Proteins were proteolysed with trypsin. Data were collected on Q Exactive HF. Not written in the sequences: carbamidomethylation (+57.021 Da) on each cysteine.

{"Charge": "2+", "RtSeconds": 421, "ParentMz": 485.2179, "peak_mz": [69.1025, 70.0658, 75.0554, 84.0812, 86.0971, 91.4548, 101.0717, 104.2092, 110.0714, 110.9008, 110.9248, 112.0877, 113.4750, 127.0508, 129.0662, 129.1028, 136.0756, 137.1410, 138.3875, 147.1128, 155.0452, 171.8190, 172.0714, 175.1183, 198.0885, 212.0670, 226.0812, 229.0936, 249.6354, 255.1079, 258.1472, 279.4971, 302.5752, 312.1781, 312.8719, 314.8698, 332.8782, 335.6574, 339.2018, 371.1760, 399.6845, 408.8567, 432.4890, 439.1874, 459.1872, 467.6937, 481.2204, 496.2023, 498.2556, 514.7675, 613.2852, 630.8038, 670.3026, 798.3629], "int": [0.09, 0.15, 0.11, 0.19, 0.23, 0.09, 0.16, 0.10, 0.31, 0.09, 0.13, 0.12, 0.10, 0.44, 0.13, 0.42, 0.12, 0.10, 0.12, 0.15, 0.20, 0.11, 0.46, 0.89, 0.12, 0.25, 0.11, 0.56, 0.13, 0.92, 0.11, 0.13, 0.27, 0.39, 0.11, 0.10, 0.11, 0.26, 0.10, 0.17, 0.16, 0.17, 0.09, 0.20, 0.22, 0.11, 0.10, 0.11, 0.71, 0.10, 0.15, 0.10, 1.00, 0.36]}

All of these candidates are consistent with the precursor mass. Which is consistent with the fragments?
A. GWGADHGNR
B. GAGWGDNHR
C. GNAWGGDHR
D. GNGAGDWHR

GNGAGDWHR, candidate D. Looking at matched b and y ions, we get 1 for A, 3 for B, 5 for C and 11 for D.

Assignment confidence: near certain
Ions assigned: 101.0717 -> int GA-CO | 110.0714 -> imm H | 112.0877 -> imm R-NH3 | 129.0662 -> int GA | 155.0452 -> b(2)-NH3 | 172.0714 -> b(2) | 175.1183 -> y(1) | 212.0670 -> b(3)-NH3 | 229.0936 -> b(3) | 312.1781 -> y(2) | 335.6574 -> y(5) 2+ | 371.1760 -> y(6) 2+ | 399.6845 -> y(7) 2+ | 498.2556 -> y(3) | 613.2852 -> y(4) | 670.3026 -> y(5) | 798.3629 -> y(7)